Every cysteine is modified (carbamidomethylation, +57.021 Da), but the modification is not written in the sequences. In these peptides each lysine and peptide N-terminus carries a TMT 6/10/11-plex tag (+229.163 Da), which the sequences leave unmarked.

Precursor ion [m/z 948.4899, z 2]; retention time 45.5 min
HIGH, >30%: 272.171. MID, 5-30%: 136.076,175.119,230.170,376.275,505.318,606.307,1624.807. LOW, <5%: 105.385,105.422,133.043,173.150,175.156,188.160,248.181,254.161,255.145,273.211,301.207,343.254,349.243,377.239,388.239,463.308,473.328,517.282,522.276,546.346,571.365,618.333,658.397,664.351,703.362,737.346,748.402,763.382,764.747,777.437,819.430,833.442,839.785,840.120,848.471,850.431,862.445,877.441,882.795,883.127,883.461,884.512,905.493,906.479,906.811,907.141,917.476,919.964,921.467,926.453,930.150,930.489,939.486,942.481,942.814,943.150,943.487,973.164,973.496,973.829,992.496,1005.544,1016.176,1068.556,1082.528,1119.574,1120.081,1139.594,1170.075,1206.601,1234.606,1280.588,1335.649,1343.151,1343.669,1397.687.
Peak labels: 175.12 -> y1, 272.17 -> y2, 301.21 -> b1, 388.24 -> b2, 517.28 -> b3, 664.35 -> b4, 777.44 -> b5, 848.47 -> b6, 905.49 -> b7, 1068.56 -> b8, 1139.59 -> b9, 1624.81 -> b13, 254.16 -> y2-H2O, 255.15 -> y2-NH3, 273.21 -> a1, 939.49 -> prec-H2O^2+, 136.08 -> immonium Y, 230.17 -> intact tag
Top candidate: ASEFIAGYAQELDPR (prob. 99%)
Chemical formula: C82[13C]4H131N20[15N]O27; Mass error: +1.3 ppm; Cleavages seen: 11 of 14; Source protein: 1,4-dihydroxy-6-naphtoate synthase (mqnD, A0ABX6NHB3); Stretches of unproven order: Q10-D13

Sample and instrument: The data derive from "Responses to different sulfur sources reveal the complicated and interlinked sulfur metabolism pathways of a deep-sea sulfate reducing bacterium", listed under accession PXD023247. The biological source of the sample is Oceanidesulfovibrio marinus. Sample details: run type: fraction series; strain: CS1; material: cells. The digestion used trypsin. Spectra were acquired by HCD fragmentation; the instrument was Q Exactive Plus.